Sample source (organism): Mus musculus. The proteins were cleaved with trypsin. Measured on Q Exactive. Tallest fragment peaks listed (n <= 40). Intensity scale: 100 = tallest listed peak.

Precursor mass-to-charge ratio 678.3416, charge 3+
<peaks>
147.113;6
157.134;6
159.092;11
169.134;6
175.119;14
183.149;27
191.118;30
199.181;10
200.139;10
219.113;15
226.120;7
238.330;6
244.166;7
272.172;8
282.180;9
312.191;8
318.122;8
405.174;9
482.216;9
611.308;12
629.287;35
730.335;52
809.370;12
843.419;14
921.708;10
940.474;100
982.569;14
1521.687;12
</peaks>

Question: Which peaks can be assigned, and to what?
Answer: y1 +R at 175.119, y3 +FC[Carbamidomethyl] at 482.216, y4 +F at 629.287, y5 +T at 730.335, y6 +L at 843.419, y7 +P at 940.474, b2 +AF at 219.113, b4 +AD at 405.174, y2-NH3 at 318.122, a2 at 191.118, internal PLT at 312.191

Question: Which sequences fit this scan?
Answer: AFADALGYGNLPLTFFC[Carbamidomethyl]R, 0.99

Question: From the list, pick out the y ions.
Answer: y1, y3, y4, y5, y6 and y7.

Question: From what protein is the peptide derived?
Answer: SH3 domain-binding protein 4 (Sh3bp4, Q921I6), residues 770 to 787.

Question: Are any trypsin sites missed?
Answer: None present.